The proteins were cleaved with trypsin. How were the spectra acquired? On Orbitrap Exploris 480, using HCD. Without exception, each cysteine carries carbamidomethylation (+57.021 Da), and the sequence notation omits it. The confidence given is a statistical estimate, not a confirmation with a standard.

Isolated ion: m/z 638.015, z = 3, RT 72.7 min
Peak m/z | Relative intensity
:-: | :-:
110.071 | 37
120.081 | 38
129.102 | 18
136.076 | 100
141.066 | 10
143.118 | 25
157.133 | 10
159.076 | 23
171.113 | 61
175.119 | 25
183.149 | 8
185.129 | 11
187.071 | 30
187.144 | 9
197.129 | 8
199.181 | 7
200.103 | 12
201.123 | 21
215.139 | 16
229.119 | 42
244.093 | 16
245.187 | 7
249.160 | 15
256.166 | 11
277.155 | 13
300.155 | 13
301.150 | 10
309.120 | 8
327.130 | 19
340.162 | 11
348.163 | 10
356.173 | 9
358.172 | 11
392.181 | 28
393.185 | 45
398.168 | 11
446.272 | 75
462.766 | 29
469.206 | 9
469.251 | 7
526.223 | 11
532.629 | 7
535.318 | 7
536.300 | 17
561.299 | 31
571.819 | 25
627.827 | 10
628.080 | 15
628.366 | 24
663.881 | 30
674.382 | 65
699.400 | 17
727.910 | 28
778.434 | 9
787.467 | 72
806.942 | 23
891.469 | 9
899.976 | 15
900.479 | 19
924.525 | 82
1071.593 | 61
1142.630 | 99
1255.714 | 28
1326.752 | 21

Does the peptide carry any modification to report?
No, there is none to report.

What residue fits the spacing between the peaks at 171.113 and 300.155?
A residue mass of 129.043, that of glutamate (E), matches the observed gap of 129.042.

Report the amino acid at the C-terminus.
Arginine (R).

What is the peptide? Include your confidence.
LGEGTGAAIAFHLLDASIR
ID confidence: 0.99

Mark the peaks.
175.12  y1
446.27  y4
561.30  y5
674.38  y6
787.47  y7
924.53  y8
462.77  y8^2+
1071.59  y9
536.30  y9^2+
1142.63  y10
571.82  y10^2+
1255.71  y11
628.37  y11^2+
1326.75  y12
663.88  y12^2+
699.40  y13^2+
727.91  y14^2+
778.43  y15^2+
806.94  y16^2+
899.98  y18^2+
171.11  b2
300.16  b3
891.47  y18-17^2+
143.12  a2
141.07  internal GT-18
157.13  internal AI-28
159.08  internal GT
185.13  internal AI
187.07  internal GE
200.10  internal GAA
201.12  internal SI
229.12  internal LD
244.09  internal GEG
256.17  internal AAI
301.15  internal TGAA
356.17  internal AFH
110.07  immonium H
120.08  immonium F
900.48  y18^2+ M+1

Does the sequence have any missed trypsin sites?
Count: 0.

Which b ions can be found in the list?
b2 and b3.

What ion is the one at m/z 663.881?
The peak at m/z 663.881 is y12^2+: the last 12 residues (AIAFHLLDASIR), charge 2+.